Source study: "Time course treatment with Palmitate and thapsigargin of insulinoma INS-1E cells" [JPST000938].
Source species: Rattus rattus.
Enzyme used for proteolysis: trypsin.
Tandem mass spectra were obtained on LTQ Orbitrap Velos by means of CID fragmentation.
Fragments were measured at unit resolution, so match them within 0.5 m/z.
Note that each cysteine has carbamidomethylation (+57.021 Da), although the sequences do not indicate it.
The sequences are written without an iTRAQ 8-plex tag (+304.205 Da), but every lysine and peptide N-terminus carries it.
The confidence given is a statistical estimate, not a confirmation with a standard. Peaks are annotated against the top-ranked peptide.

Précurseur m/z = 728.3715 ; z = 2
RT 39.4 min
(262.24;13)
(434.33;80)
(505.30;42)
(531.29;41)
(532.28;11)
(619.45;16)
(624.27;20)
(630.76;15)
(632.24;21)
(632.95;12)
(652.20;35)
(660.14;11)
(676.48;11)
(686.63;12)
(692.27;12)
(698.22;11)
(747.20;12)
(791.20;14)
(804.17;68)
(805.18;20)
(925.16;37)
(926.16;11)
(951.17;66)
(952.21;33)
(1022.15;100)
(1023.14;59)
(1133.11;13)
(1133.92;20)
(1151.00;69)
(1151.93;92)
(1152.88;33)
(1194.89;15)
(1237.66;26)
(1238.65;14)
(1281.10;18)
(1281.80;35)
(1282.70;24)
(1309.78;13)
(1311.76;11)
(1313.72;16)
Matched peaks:
m/z 531.29: y4
m/z 660.14: y5
m/z 747.20: y6
m/z 804.17: y7
m/z 951.17: y8
m/z 1022.15: y9
m/z 434.33: b1
m/z 505.30: b2
m/z 652.20: b3
m/z 925.16: b6
m/z 624.27: a3
m/z 532.28: y4 isotope
m/z 805.18: y7 isotope
m/z 926.16: b6 isotope
m/z 952.21: y8 isotope
m/z 1023.14: y9 isotope
Call: EAFGSELQDR
Confidence: 0.99
Other contenders: none in contention
Mods: only the fixed ones
Chemical formula: C55[13C]7H98N17[15N]O22
Monoisotopic mass: 1454.7308 Da
Mass error: -1.6 ppm
Explained intensity: 55%
Bond coverage: 6 of 9
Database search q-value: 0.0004
Neutral mass: 1454.728 Da
Residues whose order the peaks leave open: L7-R10